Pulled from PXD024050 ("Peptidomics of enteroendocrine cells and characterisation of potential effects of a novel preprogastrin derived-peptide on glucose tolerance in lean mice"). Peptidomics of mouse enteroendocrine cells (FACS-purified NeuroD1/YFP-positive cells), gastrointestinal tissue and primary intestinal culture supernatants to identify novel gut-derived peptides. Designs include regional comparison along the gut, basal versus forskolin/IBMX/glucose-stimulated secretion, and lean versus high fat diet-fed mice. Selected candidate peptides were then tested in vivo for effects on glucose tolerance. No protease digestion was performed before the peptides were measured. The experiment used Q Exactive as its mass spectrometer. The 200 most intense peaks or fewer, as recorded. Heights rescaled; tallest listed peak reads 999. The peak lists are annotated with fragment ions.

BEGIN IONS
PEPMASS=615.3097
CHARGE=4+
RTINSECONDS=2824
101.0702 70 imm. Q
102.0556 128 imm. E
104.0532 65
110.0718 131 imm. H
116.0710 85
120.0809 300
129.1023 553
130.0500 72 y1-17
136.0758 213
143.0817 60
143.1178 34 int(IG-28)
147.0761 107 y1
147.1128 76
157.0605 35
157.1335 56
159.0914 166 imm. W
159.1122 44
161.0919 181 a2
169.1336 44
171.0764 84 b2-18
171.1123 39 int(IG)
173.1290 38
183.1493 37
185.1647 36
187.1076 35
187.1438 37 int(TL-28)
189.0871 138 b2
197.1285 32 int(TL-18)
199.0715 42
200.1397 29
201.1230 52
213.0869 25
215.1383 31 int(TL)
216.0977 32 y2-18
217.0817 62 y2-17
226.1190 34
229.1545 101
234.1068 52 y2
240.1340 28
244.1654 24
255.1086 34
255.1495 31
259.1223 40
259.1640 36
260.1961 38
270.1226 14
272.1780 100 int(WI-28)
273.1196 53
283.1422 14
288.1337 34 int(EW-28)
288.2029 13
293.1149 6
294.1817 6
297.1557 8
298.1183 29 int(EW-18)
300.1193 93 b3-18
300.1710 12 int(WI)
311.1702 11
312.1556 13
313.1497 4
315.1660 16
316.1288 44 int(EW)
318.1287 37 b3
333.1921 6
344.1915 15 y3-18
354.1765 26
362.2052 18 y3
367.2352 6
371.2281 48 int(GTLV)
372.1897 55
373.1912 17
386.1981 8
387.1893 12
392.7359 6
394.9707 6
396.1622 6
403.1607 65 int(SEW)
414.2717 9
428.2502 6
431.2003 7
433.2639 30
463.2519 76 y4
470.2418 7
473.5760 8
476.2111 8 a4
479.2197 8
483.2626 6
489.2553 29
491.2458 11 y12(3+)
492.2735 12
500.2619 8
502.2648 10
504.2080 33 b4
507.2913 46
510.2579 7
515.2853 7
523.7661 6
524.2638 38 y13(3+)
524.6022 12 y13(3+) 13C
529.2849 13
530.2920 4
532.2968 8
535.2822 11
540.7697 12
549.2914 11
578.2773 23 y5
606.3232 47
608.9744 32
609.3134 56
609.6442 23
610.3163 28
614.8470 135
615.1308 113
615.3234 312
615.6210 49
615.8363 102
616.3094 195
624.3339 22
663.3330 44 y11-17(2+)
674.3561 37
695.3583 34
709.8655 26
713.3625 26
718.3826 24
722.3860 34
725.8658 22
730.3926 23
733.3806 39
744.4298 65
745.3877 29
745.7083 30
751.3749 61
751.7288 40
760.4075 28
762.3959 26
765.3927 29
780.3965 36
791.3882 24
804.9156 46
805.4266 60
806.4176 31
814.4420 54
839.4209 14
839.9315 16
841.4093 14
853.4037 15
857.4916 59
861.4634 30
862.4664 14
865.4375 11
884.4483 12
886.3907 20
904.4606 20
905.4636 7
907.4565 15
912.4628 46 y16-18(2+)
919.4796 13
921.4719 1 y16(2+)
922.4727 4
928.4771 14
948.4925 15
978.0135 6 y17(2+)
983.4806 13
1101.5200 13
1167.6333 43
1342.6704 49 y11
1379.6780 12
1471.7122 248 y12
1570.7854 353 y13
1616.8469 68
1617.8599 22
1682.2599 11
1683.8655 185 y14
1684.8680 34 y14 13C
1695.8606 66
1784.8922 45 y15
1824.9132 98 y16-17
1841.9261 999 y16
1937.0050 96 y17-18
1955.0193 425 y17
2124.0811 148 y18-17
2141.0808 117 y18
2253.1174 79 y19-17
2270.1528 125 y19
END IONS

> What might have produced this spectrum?
- TSEWIGTLVEQHRETLDTKSQ, probability 99%

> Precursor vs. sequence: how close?
theoretical_mz=615.3107; error=-1.6 ppm.

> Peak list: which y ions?
y1, y2, y3, y4, y5, y11, y12, y13, y14, y15, y16, y17, y18 and y19.